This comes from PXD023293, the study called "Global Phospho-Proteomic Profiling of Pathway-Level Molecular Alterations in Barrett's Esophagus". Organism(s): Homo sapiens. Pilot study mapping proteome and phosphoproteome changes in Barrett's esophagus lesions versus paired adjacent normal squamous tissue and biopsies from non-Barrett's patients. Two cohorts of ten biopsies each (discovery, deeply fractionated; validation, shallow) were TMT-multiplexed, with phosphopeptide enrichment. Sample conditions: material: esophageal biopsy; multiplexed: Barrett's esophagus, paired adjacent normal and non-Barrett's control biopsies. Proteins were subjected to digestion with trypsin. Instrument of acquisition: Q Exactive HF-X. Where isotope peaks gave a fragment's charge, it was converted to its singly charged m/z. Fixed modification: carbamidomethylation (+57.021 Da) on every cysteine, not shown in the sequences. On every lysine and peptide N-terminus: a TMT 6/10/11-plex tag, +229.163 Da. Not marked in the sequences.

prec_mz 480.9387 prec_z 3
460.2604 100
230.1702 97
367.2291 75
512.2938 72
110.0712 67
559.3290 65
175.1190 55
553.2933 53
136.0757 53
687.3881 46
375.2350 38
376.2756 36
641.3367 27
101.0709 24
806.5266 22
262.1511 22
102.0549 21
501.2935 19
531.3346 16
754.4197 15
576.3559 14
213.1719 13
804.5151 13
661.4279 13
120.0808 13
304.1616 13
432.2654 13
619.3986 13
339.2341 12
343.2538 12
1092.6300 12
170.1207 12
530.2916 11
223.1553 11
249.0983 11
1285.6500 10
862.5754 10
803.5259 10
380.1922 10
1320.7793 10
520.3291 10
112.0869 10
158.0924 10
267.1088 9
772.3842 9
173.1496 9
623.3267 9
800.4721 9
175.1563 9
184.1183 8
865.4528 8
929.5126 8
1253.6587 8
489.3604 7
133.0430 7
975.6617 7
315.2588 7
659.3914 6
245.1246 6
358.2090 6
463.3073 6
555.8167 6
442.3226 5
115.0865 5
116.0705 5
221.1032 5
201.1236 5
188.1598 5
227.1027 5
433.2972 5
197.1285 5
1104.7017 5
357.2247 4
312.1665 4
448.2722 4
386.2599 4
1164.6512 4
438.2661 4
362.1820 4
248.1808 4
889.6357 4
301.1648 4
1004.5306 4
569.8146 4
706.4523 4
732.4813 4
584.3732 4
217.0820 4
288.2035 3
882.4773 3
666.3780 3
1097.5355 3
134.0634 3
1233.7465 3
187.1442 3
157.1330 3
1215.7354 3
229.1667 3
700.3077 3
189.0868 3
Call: TEVQLEHLSR [almost certain]
Mods: only the fixed ones; Molecular formula: C59[13C]4H106N17[15N]O20; Share of listed intensity explained: 54%; Cleavages seen: 8 of 9; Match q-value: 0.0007; Protein: Cell growth regulator with EF hand domain protein 1 (CGREF1, Q99674); Protein positions: 61-70; Measured neutral mass: 1439.794 Da
Assigned peaks:
ion	m/z
b2	460.2604
tag ion	230.1702
y4	512.2938
imm H	110.0712
b3	559.3290
y1	175.1190
b4	687.3881
y3	375.2350
y5	641.3367
imm Q	101.0709
y2	262.1511
imm E	102.0549
a3	531.3346
y6	754.4197
a2	432.2654
int. EH-H2O	249.0983
int. LEH	380.1922
imm R-NH3	112.0869
y1-NH3	158.0924
int. EH	267.1088
y5-H2O	623.3267
b5	800.4721
y7-NH3	865.4528
b6	929.5126
a4	659.3914
y2-NH3	245.1246
y3-NH3	358.2090
int. LS	201.1236
y3-H2O	357.2247
y5-H2O^2+	312.1665
int. LEH-H2O	362.1820
y7	882.4773